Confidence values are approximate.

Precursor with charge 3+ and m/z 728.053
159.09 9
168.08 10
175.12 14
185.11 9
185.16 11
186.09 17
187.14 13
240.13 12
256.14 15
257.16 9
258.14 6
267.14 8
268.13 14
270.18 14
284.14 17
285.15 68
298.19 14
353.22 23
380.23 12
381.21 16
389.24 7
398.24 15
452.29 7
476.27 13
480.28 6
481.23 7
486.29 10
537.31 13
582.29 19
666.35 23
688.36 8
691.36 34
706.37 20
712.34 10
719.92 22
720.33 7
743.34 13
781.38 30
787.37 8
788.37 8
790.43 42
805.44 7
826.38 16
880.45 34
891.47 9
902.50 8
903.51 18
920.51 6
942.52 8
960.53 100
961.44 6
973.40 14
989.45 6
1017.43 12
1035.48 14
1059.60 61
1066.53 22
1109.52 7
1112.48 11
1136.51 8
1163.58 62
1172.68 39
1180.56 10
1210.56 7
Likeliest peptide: TLKSEFLTVPWVDESFRK (probable, 90%)
Elemental formula: C102H156N24O29 | Explained intensity: 24% | Bond coverage: 8 of 17 | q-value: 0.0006
Assignments: 159.09: immonium W; 187.14: a2+; 537.31: y4+; 582.29: y9++; 666.35: y5+; 688.36: b6-H2O+; 706.37: b6+; 781.38: y6+; 880.45: y7+; 902.50: b8-H2O+; 920.51: b8+; 1066.53: y8+; 1163.58: y9+

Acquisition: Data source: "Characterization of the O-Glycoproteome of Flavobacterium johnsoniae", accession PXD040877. The specimen is from Flavobacterium johnsoniae UW101. Sample conditions: strain: UW101; material: soluble fraction; extract: SDS-PAGE gel bands, trypsin digest. Protein cleavage by trypsin. Analysis was carried out on Orbitrap Fusion Lumos.